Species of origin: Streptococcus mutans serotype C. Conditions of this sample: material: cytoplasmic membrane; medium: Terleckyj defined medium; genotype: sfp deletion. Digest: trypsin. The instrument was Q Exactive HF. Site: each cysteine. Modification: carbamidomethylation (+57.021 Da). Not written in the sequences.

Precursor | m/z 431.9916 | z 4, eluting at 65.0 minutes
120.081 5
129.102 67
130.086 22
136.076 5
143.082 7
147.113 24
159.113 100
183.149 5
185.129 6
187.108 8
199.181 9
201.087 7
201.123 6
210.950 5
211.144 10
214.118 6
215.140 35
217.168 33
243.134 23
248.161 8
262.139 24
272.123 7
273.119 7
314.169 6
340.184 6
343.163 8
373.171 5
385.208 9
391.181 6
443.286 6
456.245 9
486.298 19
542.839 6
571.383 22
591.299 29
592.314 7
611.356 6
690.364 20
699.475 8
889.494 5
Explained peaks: y1-H2O (129.102) | y1-NH3 (130.086) | y1 (147.113) | a2 (159.113) | b2 (187.108) | internal-SI (201.123) | internal-LE-CO (215.140) | internal-LE (243.134) | y2 (262.139) | y8+++ (314.169) | y3-H2O (373.171) | y3 (391.181) | y5 (591.299) | y10++ (592.314) | b11++ (611.356) | y6 (690.364)
Best match: SVLEIKDLHVSIEDK
Probability: 99%
Alternatives: n/a
Molecular formula: C76H129N19O26 | Calculated monoisotopic mass: 1723.9356 Da | Error: +1.0 ppm | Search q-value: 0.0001 | From protein: Fe-S cluster assembly ATPase SufC (sufC, A0AAX1K0V3) | Species: Streptococcus mutans | Residues the ladder does not order: S1-V2, L3-I5, K6-D7, L8-H9
Looks chimeric with: AAAELALISGQKPLITK (4+), giving b2 (143.082) | b3 (214.118) | y2 (248.161) | b4 (343.163) | b5 (456.245) | y5 (571.383) | y6 (699.475)